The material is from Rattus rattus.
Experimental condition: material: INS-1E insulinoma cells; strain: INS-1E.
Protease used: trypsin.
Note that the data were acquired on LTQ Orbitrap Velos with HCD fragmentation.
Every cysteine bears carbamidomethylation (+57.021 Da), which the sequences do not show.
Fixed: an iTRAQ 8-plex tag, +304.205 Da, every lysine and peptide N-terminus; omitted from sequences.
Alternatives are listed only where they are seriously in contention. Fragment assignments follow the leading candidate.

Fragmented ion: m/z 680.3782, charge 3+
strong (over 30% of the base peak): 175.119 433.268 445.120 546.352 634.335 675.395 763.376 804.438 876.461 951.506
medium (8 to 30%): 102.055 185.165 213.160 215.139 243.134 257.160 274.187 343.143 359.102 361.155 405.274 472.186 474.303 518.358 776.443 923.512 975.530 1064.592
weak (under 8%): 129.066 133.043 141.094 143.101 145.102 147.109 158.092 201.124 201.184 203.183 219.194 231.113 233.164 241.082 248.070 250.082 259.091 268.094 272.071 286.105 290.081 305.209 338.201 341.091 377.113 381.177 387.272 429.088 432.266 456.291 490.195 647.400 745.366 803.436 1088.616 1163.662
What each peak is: 175.119 y_1, 274.187 y_2, 387.272 y_3, 474.303 y_4, 634.335 y_5, 763.376 y_6, 876.461 y_7, 975.530 y_8, 1088.616 y_9, 433.268 b_1, 546.352 b_2, 675.395 b_3, 804.438 b_4, 951.506 b_5, 1064.592 b_6, 1163.662 b_7, 158.092 y_1-NH3, 257.160 y_2-NH3, 456.291 y_4-H2O, 745.366 y_6-H2O, 405.274 a_1, 518.358 a_2, 647.400 a_3, 776.443 a_4, 923.512 a_5, 185.165 internal IV-CO, 201.124 internal SI, 213.160 internal IV, 215.139 internal LE-CO, 241.082 internal EE-H2O, 243.134 internal LE, 248.070 internal CS, 259.091 internal EE, 272.071 internal EC-H2O, 290.081 internal EC, 343.143 internal CSI-H2O, 359.102 internal ECS-H2O, 361.155 internal CSI, 377.113 internal ECS, 490.195 internal IECS, 102.055 E immonium, 133.043 C(cam) immonium, 305.209 intact tag
Best candidate: QLEEFIVIECSIVR
Confidence in the match: 99%
Modified residues: only the fixed ones
Calculated mass: 2038.1076 Da
Mass error: +2.5 ppm
Matched intensity: 84%
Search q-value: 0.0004
Protein: 60S ribosomal export protein NMD3 (Nmd3, F6PUQ7)
Residues: 354-367
Neutral mass: 2038.113 Da